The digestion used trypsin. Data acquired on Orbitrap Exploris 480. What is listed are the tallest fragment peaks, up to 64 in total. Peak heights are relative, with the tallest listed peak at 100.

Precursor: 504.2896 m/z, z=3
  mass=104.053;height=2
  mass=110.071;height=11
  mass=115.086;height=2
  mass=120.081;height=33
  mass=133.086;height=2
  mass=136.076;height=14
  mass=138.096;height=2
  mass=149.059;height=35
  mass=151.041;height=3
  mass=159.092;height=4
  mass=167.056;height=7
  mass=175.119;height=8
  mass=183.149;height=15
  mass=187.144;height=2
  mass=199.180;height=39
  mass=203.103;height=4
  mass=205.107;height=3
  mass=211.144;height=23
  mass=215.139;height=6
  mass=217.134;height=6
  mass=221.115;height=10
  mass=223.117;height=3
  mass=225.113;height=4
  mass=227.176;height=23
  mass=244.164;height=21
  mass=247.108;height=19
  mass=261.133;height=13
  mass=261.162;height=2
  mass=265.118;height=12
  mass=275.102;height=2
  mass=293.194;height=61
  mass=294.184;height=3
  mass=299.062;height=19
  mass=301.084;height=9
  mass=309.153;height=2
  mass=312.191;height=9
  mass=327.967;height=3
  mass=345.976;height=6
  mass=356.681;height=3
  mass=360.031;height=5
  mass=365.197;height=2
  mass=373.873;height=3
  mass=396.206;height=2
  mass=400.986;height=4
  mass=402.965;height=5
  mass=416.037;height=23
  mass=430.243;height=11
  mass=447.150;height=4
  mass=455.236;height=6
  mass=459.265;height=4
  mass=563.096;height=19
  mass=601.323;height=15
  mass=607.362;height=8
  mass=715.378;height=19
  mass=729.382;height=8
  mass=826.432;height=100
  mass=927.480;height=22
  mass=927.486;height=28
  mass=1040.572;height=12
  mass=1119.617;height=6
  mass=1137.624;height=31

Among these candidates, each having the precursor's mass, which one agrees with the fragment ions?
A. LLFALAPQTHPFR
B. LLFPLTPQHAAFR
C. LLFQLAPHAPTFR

B. b and y ions matched in the spectrum: 3 for A, 9 for B and 3 for C.

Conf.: very strong
What each peak is: 110.071 -> imm H | 120.081 -> imm F | 175.119 -> y1 | 183.149 -> int. PL-CO | 187.144 -> int. LT-CO | 199.180 -> a2 | 211.144 -> int. PL | 215.139 -> int. LT | 227.176 -> b2 | 261.162 -> int. LF | 294.184 -> int. PLT-H2O | 312.191 -> int. PLT | 356.681 -> y6-NH3++ | 365.197 -> y6++ | 455.236 -> y8-H2O++ | 459.265 -> int. FPLT | 601.323 -> y5 | 729.382 -> y6 | 826.432 -> y7 | 927.480 -> y8 | 1040.572 -> y9 | 1119.617 -> y10-H2O | 1137.624 -> y10